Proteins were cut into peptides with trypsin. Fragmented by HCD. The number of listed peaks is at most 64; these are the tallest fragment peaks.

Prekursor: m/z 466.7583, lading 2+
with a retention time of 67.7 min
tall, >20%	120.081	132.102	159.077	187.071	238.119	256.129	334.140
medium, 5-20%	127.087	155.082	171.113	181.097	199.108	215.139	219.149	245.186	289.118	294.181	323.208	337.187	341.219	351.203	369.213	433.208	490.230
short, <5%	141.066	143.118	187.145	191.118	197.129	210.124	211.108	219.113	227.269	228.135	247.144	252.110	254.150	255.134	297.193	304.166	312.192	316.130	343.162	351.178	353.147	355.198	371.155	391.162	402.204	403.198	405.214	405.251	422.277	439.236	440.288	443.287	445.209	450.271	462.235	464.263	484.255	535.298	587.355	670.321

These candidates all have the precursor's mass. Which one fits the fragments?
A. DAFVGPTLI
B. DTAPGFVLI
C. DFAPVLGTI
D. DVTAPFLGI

A (DAFVGPTLI). Count the b and y ions that match: 7 for A, 2 for B, 2 for C and 1 for D.

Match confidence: 99%
Marked peaks: immonium F (120.08); y1 (132.10); b3 (334.14); a2 (159.08); int(GPT-H2O) (238.12); b2 (187.07); int(GPT) (256.13); y2 (245.19); int(PT-H2O) (181.10); b5 (490.23); b4 (433.21); int(GP) (155.08); int(GPTL) (369.21); int(PT) (199.11); int(FV-CO) (219.15); int(GP-CO) (127.09); int(TL) (215.14); int(PT-CO) (171.11); int(PTL-H2O) (294.18); int(TL-CO) (187.15); a5 (462.24); int(TL-H2O) (197.13); a4 (405.21); y4 (443.29); int(VGPT) (355.20); int(PTL) (312.19); int(FV) (247.14); int(AF) (219.11); b3-H2O (316.13); int(AF-CO) (191.12); b7-H2O (670.32); int(FVG) (304.17); int(VGP) (254.15)